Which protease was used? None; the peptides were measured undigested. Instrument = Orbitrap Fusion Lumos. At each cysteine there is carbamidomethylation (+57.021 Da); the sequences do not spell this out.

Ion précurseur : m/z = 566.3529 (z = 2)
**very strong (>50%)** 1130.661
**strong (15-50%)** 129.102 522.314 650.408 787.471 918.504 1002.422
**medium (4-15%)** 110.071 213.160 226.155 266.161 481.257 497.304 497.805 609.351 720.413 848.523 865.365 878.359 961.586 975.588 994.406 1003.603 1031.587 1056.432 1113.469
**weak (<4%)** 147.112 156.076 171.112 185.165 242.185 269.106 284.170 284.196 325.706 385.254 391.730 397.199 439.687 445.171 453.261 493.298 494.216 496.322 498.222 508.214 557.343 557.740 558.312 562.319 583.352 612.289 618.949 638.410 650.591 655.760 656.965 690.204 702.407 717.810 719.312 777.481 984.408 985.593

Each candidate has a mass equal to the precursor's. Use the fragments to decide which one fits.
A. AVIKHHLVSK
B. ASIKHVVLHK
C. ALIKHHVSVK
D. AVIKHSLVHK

D, which is AVIKHSLVHK. Counting the matched b and y ions gives 9 for A, 6 for B, 3 for C and 11 for D.

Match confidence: high
Explained peaks: y9-17(2+) = 522.314, y1-18 = 129.102, imm H = 110.071, y8 = 961.586, y6 = 720.413, b8 = 848.523, y2-18 = 266.161, b9(2+) = 493.298, p-18(2+) = 557.343, b2 = 171.112, y1 = 147.112, b9 = 985.593, y2 = 284.170, y4 = 496.322, y5 = 583.352, y6-18 = 702.407, b3 = 284.196